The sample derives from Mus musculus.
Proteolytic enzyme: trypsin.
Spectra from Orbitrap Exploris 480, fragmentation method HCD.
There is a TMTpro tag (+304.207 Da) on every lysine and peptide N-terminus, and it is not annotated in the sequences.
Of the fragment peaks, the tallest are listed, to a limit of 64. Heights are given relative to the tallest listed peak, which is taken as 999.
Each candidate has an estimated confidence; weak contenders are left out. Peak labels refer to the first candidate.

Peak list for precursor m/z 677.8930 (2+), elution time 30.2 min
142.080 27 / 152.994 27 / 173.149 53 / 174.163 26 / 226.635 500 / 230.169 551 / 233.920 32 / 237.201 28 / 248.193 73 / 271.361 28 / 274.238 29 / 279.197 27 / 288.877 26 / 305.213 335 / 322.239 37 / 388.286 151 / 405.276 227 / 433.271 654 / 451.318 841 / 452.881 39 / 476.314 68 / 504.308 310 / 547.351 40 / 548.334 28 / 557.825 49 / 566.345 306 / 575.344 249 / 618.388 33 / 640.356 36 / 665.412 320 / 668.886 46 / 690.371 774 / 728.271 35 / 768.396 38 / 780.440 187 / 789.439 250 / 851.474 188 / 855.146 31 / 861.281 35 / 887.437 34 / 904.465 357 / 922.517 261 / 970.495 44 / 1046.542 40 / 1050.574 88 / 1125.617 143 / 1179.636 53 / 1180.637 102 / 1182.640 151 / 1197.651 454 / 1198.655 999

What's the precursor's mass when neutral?
Take the m/z, subtract 1.00728, multiply what remains by 2, and you get 1353.771 Da.

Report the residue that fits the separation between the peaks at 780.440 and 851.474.
That is a gap of 71.034, so it matches alanine (A) (residue mass 71.037).

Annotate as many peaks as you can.
451.318 y1; 566.345 y2; 665.412 y3; 780.440 y4; 851.474 y5; 922.517 y6; 433.271 b1; 504.308 b2; 575.344 b3; 690.371 b4; 789.439 b5; 904.465 b6; 548.334 y2-H2O; 887.437 b6-NH3; 405.276 a1; 476.314 a2; 547.351 a3; 668.886 prec-H2O^2; 305.213 tag ion

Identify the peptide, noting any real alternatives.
{"QAADVDK": "very high"}

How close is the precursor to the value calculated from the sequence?
m/z calculated: 677.8947. Resulting error: -2.6 ppm.

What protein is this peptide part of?
Flavin reductase (NADPH) (Blvrb, Q923D2), residues 57 to 63.